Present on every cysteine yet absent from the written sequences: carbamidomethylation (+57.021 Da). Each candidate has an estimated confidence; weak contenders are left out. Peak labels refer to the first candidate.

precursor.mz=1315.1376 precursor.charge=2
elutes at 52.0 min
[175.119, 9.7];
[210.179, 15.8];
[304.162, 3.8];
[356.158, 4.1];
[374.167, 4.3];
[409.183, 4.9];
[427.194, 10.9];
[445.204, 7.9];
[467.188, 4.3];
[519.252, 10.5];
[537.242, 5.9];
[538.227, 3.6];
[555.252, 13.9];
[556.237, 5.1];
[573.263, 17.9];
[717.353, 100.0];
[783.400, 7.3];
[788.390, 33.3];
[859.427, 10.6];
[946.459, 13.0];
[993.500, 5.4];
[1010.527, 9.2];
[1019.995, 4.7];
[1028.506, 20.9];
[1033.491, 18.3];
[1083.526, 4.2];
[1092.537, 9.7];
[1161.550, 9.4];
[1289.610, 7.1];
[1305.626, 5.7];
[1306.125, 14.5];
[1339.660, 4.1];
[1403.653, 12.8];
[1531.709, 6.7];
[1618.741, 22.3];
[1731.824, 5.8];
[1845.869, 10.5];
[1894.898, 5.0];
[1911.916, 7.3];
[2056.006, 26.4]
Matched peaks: {"y1 +R": 175.119, "y2 +E": 304.162, "y4 +SQ": 519.252, "y6 +PT": 717.353, "y7 +A": 788.390, "y8 +A": 859.427, "y9 +S": 946.459, "y10 +S": 1033.491, "y11 +Q": 1161.550, "y12 +Q": 1289.610, "y13 +N": 1403.653, "y14 +Q": 1531.709, "y15 +S": 1618.741, "y16 +L": 1731.824, "y17 +N": 1845.869, "y19 +PL": 2056.006, "y19^2": 1028.506, "y20^2 +Q": 1092.537, "b5": 374.167, "b6 +A": 445.204, "b7 +Q": 573.263, "b9 +PL": 783.400, "b11 +NL": 1010.527, "b14 +SQN": 1339.660, "b20": 1911.916, "y19-NH3^2": 1019.995, "y20-H2O^2": 1083.526, "b5-H2O": 356.158, "b6-H2O": 427.194, "b7-H2O": 555.252, "b7-NH3": 556.237, "b11-NH3": 993.500, "b20-NH3": 1894.898, "parent-H2O^2": 1305.626, "parent-NH3^2": 1306.125}
Ranking:
1. GGTSAAQPLNLSQNQQSSAAPTSQER at M+1, probability 0.90
Modified residues: none; Elemental formula: C105H174N36O43; Species: Homo sapiens; Observed mass: 2628.261 Da (M+1 peak); Residues the ladder does not order: G1-A5, P8-L9, P21-T22, S23-Q24

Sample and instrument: Organism(s): Homo sapiens. Conditions of this sample: strain: U2OS; material: cells; method: Q Exactive HF. Digested with trypsin. Peptides were fragmented with HCD.